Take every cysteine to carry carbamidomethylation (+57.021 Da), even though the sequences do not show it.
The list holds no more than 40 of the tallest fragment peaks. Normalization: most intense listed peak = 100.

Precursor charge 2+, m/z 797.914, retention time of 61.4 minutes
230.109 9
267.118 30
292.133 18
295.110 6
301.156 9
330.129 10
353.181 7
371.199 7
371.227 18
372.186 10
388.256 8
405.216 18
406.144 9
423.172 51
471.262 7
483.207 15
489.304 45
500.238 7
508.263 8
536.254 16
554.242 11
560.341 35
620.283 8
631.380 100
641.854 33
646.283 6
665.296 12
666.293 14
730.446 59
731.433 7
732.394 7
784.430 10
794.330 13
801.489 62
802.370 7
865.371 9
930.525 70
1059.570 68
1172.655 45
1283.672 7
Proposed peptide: MYQLEEAVAATQIK
Assignment confidence: 99%
Mods: none | Chemical formula: C70H115N17O23S | Explained intensity: 85% | Backbone bonds with an ion: 11 of 13 | Order not shown by the fragments: Q12-K14
Ions assigned: 267.118 -> a2+; 295.110 -> b2+; 330.129 -> EEA internal; 371.227 -> y3-NH3+; 372.186 -> AATQ internal; 388.256 -> y3+; 405.216 -> YQL internal; 406.144 -> b3-NH3+; 423.172 -> b3+; 489.304 -> y4+; 500.238 -> QLEE internal; 508.263 -> a4+; 536.254 -> b4+; 560.341 -> y5+; 631.380 -> y6+; 641.854 -> y12-H2O++; 665.296 -> b5+; 730.446 -> y7+; 732.394 -> y13++; 794.330 -> b6+; 801.489 -> y8+; 865.371 -> b7+; 930.525 -> y9+; 1059.570 -> y10+; 1172.655 -> y11+; 1283.672 -> y12-NH3+

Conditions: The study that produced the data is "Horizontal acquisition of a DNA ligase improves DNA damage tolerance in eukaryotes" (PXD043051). Sample: Adineta vaga. Proteolytic enzyme: trypsin. The instrument was timsTOF Pro.